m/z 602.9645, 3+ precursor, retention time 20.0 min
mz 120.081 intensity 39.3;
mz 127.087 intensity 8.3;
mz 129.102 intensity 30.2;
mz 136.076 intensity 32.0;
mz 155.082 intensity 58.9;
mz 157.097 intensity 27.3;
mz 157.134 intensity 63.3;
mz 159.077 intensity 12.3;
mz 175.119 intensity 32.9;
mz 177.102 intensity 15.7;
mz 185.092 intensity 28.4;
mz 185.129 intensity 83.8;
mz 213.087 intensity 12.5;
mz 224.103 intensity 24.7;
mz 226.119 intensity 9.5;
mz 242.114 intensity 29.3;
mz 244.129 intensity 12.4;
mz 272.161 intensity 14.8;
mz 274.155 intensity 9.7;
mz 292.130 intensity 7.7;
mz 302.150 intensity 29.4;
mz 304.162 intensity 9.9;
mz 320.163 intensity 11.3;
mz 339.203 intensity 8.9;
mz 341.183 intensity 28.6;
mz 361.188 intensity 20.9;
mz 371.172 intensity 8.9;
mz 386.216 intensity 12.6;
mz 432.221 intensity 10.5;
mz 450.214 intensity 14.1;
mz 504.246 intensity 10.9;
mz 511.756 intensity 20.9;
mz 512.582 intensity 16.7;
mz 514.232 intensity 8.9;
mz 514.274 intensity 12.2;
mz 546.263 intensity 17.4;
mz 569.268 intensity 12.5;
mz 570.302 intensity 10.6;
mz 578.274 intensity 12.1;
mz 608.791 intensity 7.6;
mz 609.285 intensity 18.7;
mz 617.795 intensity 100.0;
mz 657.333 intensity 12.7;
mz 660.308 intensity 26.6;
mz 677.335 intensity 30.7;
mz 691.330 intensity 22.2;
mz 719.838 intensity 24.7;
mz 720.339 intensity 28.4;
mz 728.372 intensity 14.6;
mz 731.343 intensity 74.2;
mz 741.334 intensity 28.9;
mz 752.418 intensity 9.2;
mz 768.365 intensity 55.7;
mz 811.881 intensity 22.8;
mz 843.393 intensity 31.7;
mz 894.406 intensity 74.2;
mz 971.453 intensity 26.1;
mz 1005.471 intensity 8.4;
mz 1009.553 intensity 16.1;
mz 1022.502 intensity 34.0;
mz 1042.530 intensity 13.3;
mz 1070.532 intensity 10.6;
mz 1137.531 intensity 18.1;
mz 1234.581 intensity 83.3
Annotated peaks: y1 (175.119), y2 (304.162), y3 (432.221), y4 (546.263), y5 (660.308), y6 (731.343), y7 (894.406), y8 (1022.502), y8(2+) (511.756), y9 (1137.531), y9(2+) (569.268), y10 (1234.581), y10(2+) (617.795), y11(2+) (691.330), y12(2+) (719.838), y13(2+) (768.365), y13(3+) (512.582), y14(2+) (811.881), b2 (185.129), b3 (272.161), y8-NH3 (1005.471), y10-H2O(2+) (608.791), y10-NH3(2+) (609.285), a2 (157.134), PG-CO internal (127.087), PG internal (155.082), SP-CO internal (157.097), AS internal (159.077), SP internal (185.092), PD internal (213.087), SPG-H2O internal (224.103), SPG internal (242.114), DK internal (244.129), PGF internal (302.150), PDK internal (341.183), PDKY internal (504.246), PGFPD internal (514.232), Imm-F (120.081), Imm-Y (136.076), y12(2+) isotope (720.339)
Hits:
1) LASPGFPDKYANNQER 0.99
PTMs: none | Formula: C79H119N23O26 | Precursor mass error: +1.1 ppm | Matched intensity: 77%

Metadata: Proteins were digested with trypsin. Acquired on Q Exactive.